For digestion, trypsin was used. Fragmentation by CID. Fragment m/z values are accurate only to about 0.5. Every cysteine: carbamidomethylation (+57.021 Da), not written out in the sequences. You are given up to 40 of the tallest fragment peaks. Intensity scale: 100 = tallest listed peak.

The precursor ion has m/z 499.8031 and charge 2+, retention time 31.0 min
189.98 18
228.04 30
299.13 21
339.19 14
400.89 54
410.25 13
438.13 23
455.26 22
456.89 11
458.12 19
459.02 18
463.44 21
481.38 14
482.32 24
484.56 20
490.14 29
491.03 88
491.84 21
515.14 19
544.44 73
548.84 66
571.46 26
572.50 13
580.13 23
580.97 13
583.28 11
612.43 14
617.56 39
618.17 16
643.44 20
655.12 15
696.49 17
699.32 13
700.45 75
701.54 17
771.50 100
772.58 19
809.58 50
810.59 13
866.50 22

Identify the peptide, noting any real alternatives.
LNAGVKILGN (prob. 99%)

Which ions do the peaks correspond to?
189.98 is y2, 228.04 is b2, 299.13 is b3, 339.19 is b4-NH3, 455.26 is b5, 491.03 is prec-H2O++, 544.44 is y5, 583.28 is b6, 643.44 is y6, 696.49 is b7, 700.45 is y7, 701.54 is y7 isotope, 771.50 is y8, 772.58 is y8 isotope, 809.58 is b8, 810.59 is b8 isotope, 866.50 is b9